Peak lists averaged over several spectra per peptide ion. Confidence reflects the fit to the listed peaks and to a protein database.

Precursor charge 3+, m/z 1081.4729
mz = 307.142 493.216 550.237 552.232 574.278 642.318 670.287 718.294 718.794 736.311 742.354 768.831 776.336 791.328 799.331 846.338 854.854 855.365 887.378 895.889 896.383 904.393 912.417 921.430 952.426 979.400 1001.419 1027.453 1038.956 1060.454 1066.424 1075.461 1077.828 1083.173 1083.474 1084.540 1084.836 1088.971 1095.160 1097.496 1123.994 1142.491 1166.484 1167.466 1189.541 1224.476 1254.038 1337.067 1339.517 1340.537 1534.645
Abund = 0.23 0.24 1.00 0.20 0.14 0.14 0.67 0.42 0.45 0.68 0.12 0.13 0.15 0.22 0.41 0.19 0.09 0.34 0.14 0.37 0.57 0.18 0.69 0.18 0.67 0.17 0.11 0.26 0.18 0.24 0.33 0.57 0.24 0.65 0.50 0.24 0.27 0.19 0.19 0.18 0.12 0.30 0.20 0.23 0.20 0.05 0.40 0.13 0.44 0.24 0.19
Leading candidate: DPTEQVEIDNFM[Oxidation]VQQLDGTSNEWGWC[Carbamidomethyl]K, probability 99%
Monoisotopic mass: 3241.3968 Da
Explained intensity: 56%
Backbone bonds with an ion: 15 of 26
Source protein: Enolase 1 (ENO1, P26301)
Position in protein: 83-109
Species: Zea mays
Order not shown by the fragments: D1-V6, N10-M12, Q14-L16, N21-E22, C26-K27
Matched peaks:
m/z 307.14: y2
m/z 493.22: y3
m/z 550.24: y4
m/z 736.31: y5
m/z 979.40: y7
m/z 1066.42: y8
m/z 1167.47: y9
m/z 1224.48: y10
m/z 1339.52: y11
m/z 854.85: y14²⁺
m/z 904.39: y15²⁺
m/z 670.29: b6
m/z 799.33: b7
m/z 912.42: b8
m/z 1027.45: b9
m/z 1534.65: b13
m/z 718.29: y12-NH3²⁺
m/z 846.34: y14-NH3²⁺
m/z 895.89: y15-NH3²⁺
m/z 1075.46: p-H2O³⁺
m/z 718.79: y12-NH3²⁺ iso1
m/z 896.38: y15-NH3²⁺ iso1
m/z 1340.54: y11 iso1

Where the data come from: This sample is of Zea mays origin. Frag. method: CID.